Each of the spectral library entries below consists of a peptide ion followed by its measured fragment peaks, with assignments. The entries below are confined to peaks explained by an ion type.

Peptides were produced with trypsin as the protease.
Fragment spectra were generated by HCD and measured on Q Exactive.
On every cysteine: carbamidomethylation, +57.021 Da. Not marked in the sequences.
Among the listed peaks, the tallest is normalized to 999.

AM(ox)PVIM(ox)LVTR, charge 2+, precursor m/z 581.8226
1. '86.10': 932 [immonium L/I]
2. '104.05': 93 [immonium M]
3. '155.08': 128 [b2-CH4SO+]
4. '175.12': 239 [y1+]
5. '219.08': 215 [b2+]
6. '259.14': 56 [y2-NH3+]
7. '310.21': 68 [PVI internal]
8. '440.78': 47 [y8-CH4SO++]
9. '472.78': 132 [y8++]
10. '488.32': 97 [y4+]
11. '571.36': 120 [y5-CH4SO+]
12. '573.31': 47 [prec-NH3++]
13. '635.36': 99 [y5+]
14. '684.44': 286 [y6-CH4SO+]
15. '748.44': 201 [y6+]
16. '783.51': 88 [y7-CH4SO+]
17. '847.51': 58 [y7+]
18. '880.56': 999 [y8-CH4SO+]
19. '944.56': 207 [y8+]
Conf.: 0.99

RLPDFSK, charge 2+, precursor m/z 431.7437
1. '60.05': 128 [immonium S]
2. '70.07': 319 [immonium P]
3. '84.08': 444 [immonium K-NH3]
4. '86.10': 999 [immonium L/I]
5. '101.11': 35 [immonium K]
6. '112.09': 42 [immonium R-NH3]
7. '120.08': 718 [immonium F]
8. '129.10': 480 [y1-H2O+]
9. '130.09': 207 [y1-NH3+]
10. '147.11': 240 [y1+]
11. '216.13': 65 [y2-H2O+]
12. '234.14': 168 [y2+]
13. '242.20': 39 [a2+]
14. '270.19': 51 [b2+]
15. '381.21': 65 [y3+]
16. '465.25': 52 [b4-NH3+]
17. '482.27': 548 [b4+]
18. '629.34': 85 [b5+]
Conf.: 0.90

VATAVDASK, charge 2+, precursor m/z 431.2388
1. '72.08': 999 [immonium V]
2. '74.06': 49 [immonium T]
3. '84.08': 128 [immonium K-NH3]
4. '129.10': 348 [y1-H2O+]
5. '130.09': 54 [y1-NH3+]
6. '143.12': 366 [a2+]
7. '145.10': 66 [AT-CO internal]
8. '147.11': 76 [y1+]
9. '155.08': 37 [AT-H2O internal]
10. '159.08': 16 [AS internal]
11. '171.11': 211 [b2+]
12. '173.09': 104 [AT internal]
13. '215.10': 27 [VD internal]
14. '216.13': 22 [y2-H2O+]
15. '226.12': 48 [ATA-H2O internal]
16. '234.14': 93 [y2+]
17. '244.13': 20 [ATA internal]
18. '254.15': 35 [b3-H2O+]
19. '272.16': 37 [b3+]
20. '286.14': 50 [AVD internal]
21. '305.18': 128 [y3+]
22. '372.70': 39 [y8-H2O++]
23. '387.19': 40 [TAVD internal]
24. '420.21': 124 [y4+]
25. '519.28': 127 [y5+]
26. '590.31': 69 [y6+]
27. '691.36': 83 [y7+]
28. '744.39': 34 [y8-H2O+]
29. '762.40': 39 [y8+]
Conf.: 0.99

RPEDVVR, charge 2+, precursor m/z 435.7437
1. '70.07': 949 [immonium P]
2. '72.08': 762 [immonium V]
3. '84.05': 90 [immonium E-H2O]
4. '102.06': 62 [immonium E]
5. '112.09': 237 [immonium R-NH3]
6. '157.11': 169 [y1-H2O+]
7. '158.09': 192 [y1-NH3+]
8. '175.12': 999 [y1+]
9. '254.16': 56 [b2+]
10. '257.16': 71 [y2-NH3+]
11. '342.13': 58 [PED internal]
12. '357.69': 120 [y6++]
13. '373.26': 320 [y3+]
14. '383.20': 53 [b3+]
15. '426.74': 76 [prec-H2O++]
16. '427.23': 453 [prec-NH3++]
17. '481.21': 166 [b4-NH3+]
18. '488.28': 96 [y4+]
19. '498.23': 429 [b4+]
20. '580.27': 65 [b5-NH3+]
21. '597.30': 216 [b5+]
22. '617.33': 90 [y5+]
23. '668.37': 81 [a6+]
24. '696.37': 84 [b6+]
25. '714.38': 274 [y6+]
Conf.: 0.99

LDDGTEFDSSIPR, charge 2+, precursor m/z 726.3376
1. '120.08': 184 [immonium F]
2. '141.07': 58 [GT-H2O internal]
3. '158.09': 60 [y1-NH3+]
4. '159.08': 59 [GT internal]
5. '175.12': 312 [y1+]
6. '201.12': 326 [a2+]
7. '213.09': 83 [TE-H2O internal]
8. '229.12': 290 [b2+]
9. '231.06': 106 [DD internal]
10. '231.10': 63 [TE internal]
11. '255.15': 335 [y2-NH3+]
12. '256.09': 145 [DGT-H2O internal]
13. '272.17': 739 [y2+]
14. '274.10': 99 [DGT internal]
15. '288.08': 58 [DDG internal]
16. '344.15': 101 [b3+]
17. '385.26': 102 [y3+]
18. '472.29': 132 [y4+]
19. '559.32': 999 [y5+]
20. '674.35': 534 [y6+]
21. '821.42': 773 [y7+]
22. '932.45': 119 [y8-H2O+]
23. '950.46': 556 [y8+]
24. '1051.51': 189 [y9+]
25. '1090.52': 58 [y10-H2O+]
26. '1108.53': 315 [y10+]
27. '1205.54': 56 [y11-H2O+]
28. '1223.56': 230 [y11+]
29. '1338.58': 160 [y12+]
Conf.: 0.99